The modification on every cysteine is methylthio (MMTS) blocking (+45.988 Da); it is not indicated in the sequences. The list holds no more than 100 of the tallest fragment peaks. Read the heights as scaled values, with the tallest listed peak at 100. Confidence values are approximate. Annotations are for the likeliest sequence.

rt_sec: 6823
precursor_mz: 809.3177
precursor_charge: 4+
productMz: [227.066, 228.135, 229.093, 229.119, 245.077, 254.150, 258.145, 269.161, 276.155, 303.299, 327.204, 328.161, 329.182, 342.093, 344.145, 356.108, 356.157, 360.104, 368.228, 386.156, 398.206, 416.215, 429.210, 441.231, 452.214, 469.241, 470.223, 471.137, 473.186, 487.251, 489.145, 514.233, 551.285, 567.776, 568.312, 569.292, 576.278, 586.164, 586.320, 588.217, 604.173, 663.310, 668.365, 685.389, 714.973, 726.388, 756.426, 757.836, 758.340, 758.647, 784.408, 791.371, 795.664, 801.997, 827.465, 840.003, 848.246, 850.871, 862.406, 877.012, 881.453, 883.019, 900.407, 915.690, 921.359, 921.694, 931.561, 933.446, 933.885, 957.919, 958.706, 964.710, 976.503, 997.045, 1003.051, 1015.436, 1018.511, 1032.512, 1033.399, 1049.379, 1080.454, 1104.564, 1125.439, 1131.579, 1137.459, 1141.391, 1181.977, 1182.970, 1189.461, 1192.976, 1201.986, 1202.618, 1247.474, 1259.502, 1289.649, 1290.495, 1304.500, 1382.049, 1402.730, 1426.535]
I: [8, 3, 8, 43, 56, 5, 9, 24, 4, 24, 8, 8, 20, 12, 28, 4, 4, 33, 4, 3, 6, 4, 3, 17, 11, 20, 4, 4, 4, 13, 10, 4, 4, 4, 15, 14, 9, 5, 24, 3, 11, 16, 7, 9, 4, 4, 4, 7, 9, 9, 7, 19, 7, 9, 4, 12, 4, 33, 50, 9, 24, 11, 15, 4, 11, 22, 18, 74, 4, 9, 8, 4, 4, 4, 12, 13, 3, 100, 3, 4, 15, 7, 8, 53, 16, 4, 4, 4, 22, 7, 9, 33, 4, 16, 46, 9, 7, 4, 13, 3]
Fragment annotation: {"b2": 229.119, "y2": 269.161, "DED-H2O internal": 342.093, "b3": 344.145, "DED internal": 360.104, "y3": 368.228, "y8^2": 441.231, "b4": 473.186, "DEDE internal": 489.145, "PGMEV internal": 514.233, "b5": 588.217, "y13^2": 757.836, "y13^2 isotope": 758.340, "y20^3": 758.647, "y7": 784.408, "y22^3": 840.003, "y15^2": 850.871, "y8": 881.453, "y23^3": 883.019, "y16^2": 900.407, "y24^3": 921.359, "y24^3 isotope": 921.694, "y17^2": 957.919, "y18^2": 1015.436, "y9": 1018.511, "y20^2": 1137.459, "y21-H2O^2": 1192.976, "y21^2": 1201.986, "y22^2": 1259.502}
Top candidate: DLDEDEDEDEDDVGEHEDDHPGMEVVLH, firm, 99%
Elemental formula: C130H188N34O61S
Calculated monoisotopic mass: 3233.2375 Da
Precursor mass error: +1.3 ppm
Source protein: 116 kDa U5 small nuclear ribonucleoprotein component (Eftud2, O08810)
Protein positions: 32-59
Taxon: Mus musculus
Precursor neutral mass: 3233.242 Da
Specificity: one end was not made by the enzyme

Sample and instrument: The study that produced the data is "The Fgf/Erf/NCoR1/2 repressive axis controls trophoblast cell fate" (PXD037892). The sample under study is from Mus musculus. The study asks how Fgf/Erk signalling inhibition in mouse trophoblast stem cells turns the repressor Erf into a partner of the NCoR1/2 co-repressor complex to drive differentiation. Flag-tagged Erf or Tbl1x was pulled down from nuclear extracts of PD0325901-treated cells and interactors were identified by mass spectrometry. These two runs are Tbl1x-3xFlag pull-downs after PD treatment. Protein cleavage by trypsin. Fragmentation method: HCD.